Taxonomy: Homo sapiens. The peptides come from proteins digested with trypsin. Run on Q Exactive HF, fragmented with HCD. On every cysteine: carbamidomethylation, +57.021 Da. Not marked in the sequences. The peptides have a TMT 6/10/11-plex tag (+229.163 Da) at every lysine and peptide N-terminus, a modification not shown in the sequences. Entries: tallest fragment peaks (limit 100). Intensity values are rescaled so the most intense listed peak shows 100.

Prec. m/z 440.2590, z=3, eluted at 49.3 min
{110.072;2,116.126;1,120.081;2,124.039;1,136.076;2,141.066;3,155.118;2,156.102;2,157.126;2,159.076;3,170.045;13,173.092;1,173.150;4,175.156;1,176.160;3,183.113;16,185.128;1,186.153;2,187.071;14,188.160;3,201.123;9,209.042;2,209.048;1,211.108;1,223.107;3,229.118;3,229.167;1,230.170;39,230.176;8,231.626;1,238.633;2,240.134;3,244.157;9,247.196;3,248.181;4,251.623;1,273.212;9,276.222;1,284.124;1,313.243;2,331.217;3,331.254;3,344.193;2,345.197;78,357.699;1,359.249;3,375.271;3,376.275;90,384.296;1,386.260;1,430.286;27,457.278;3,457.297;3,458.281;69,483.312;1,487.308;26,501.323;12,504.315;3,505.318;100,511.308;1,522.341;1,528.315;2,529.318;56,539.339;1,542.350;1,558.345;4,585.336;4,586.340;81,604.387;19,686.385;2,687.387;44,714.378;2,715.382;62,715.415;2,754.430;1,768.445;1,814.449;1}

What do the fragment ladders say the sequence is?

At charge 3+, a precursor m/z of 440.2590 gives a neutral mass of 1317.755 Da.

The y ions, taken from the C-terminus, build up from water plus a proton (19.018):
y1 376.275: +357.257 = K(+229.16)
y2 505.318: +129.043 = E
y3 604.387: +99.069 = V
From the last y ion to the whole peptide (MH+): 714.38 = residues not identified by this step

b ladder as read from the N-terminus, with a proton (1.007) as the base:
b1 345.197: +344.190 = D with the terminal +229.16
b2 458.281: +113.084 = L/I
b3 529.318: +71.037 = A
b4 586.340: +57.022 = G
b5 715.382: +129.042 = E
b6 814.449: +99.067 = V
MH+ - H2O - last b ion: 486.30 = a gap that may be E + K(+229.16) (this step gives no order)

Matched peptide: DLAGEVEK. Calculated mass: 1317.755 Da. Telling L from I takes more than these masses.

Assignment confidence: 99%
Explained peaks: 159.08 [int GE-CO], 185.13 [int LA], 187.07 [int GE], 201.12 [int EV-CO], 211.11 [int EV-H2O], 229.12 [int EV], 230.17 [intact tag], 244.16 [y2-H2O++], 345.20 [b1], 359.25 [y1-NH3], 376.28 [y1], 430.29 [a2], 458.28 [b2], 487.31 [y2-H2O], 501.32 [a3], 505.32 [y2], 511.31 [b3-H2O], 529.32 [b3], 558.35 [a4], 586.34 [b4], 604.39 [y3], 687.39 [a5], 715.38 [b5], 715.42 [y4-H2O], 814.45 [b6]